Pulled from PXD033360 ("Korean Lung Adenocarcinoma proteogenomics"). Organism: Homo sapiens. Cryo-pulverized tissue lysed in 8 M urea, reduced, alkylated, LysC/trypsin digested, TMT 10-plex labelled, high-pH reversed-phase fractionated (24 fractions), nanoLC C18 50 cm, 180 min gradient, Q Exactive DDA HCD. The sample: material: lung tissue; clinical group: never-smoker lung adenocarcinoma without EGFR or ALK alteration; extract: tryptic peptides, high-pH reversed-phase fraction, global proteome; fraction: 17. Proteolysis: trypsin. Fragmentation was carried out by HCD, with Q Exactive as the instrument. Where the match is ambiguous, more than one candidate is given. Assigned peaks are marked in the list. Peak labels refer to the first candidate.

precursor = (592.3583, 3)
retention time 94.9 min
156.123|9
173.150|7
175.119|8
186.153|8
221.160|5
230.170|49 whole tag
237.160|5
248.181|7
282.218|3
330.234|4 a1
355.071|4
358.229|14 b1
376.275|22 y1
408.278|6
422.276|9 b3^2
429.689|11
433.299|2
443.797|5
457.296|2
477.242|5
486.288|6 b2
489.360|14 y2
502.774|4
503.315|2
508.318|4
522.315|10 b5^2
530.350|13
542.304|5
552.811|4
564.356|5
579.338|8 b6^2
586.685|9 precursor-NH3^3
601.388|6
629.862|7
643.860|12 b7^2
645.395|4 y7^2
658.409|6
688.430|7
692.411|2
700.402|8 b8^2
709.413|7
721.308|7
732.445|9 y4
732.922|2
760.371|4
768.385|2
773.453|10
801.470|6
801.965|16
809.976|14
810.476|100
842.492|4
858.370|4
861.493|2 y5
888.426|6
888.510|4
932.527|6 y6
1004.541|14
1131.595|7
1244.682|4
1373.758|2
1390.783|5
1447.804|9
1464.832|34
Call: [+229.1629]-QQK[+229.1629]AENELK[+229.1629] - 0.99
Modified residues: a TMT 6/10/11-plex tag on the N-terminus, a TMT 6/10/11-plex tag on K3 and a TMT 6/10/11-plex tag on K9
Theoretical neutral mass: 1774.0557 Da
Share of listed intensity explained: 31%
Cleavages seen: 8 of 8
From protein: Myosin-11 (MYH11, P35749)
Species: Homo sapiens
Stretches of unproven order: none